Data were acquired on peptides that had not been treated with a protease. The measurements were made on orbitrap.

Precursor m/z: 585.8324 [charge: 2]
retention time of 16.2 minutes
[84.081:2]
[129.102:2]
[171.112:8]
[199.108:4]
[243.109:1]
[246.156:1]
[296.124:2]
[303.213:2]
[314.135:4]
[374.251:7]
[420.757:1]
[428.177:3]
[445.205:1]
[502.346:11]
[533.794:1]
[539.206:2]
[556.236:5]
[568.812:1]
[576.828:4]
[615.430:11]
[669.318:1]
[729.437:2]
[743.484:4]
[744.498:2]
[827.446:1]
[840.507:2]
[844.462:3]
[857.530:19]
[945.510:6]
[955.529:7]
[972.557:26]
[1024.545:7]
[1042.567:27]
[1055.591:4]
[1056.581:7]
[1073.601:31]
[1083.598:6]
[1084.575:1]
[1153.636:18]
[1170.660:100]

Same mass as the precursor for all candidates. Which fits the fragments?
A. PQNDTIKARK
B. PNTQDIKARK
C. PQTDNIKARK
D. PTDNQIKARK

The answer is D, PTDNQIKARK. For the b and y ions, the match counts are 8 for A, 8 for B, 8 for C and 14 for D.

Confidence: 99%
Fragment assignments:
84.081,Imm-K-NH3
129.102,y1-H2O
171.112,a2
199.108,b2
243.109,NQ internal
296.124,b3-H2O
303.213,y2
314.135,b3
374.251,y3
420.757,y7-NH3 2+
428.177,b4
502.346,y4
539.206,b5-NH3
556.236,b5
576.828,precursor-H2O 2+
615.430,y5
669.318,b6
743.484,y6
840.507,y7-NH3
857.530,y7
955.529,y8-NH3
972.557,y8
1024.545,b9
1055.591,y9-H2O
1056.581,y9-NH3
1073.601,y9
1170.660,precursor